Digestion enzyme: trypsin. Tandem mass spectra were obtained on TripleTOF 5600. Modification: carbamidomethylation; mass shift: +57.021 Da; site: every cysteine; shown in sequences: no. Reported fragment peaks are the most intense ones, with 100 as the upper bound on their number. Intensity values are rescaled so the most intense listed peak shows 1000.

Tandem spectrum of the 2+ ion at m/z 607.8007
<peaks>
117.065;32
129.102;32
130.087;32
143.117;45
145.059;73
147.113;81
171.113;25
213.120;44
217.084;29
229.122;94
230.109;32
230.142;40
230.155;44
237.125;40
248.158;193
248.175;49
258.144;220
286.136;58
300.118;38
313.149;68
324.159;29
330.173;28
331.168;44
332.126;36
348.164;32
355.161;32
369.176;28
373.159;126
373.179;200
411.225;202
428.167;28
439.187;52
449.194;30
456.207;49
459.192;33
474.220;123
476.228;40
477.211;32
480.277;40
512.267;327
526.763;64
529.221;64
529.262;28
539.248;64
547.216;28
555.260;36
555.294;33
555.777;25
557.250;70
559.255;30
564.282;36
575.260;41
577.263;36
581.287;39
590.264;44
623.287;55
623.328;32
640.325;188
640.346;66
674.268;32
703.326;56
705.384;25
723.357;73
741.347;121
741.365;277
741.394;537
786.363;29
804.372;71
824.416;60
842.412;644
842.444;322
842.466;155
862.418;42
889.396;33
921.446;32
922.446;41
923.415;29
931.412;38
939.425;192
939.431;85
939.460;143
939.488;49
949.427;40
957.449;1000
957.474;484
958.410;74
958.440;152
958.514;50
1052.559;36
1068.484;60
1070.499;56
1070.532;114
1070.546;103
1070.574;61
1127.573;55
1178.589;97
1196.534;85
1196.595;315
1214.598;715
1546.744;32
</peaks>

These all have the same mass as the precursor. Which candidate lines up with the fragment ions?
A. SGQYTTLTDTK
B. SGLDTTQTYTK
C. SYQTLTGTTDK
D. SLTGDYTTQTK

B - SGLDTTQTYTK. Totals of matched b and y ions: 7 for A, 18 for B, 4 for C and 7 for D.

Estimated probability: 99%
Fragment assignments:
a2: 117.065
y1-18: 129.102
y1-17: 130.087
internal GL-28: 143.117
b2: 145.059
y1: 147.113
internal GL: 171.113
y2: 248.158
b3: 258.144
internal GLD: 286.136
b4-18: 355.161
y3: 411.225
b5-18: 456.207
b5: 474.220
y4: 512.267
y9-18(2+): 526.763
y10-17(2+): 555.777
b6-18: 557.250
y10(2+): 564.282
b6: 575.260
y5: 640.325
b7: 703.326
y6-18: 723.357
y6: 741.365
b8-18: 786.363
b8: 804.372
y7-18: 824.416
y7: 842.412
y8-18: 939.431
b9-18: 949.427
y8: 957.449
b10: 1068.484
y9: 1070.532
y10: 1127.573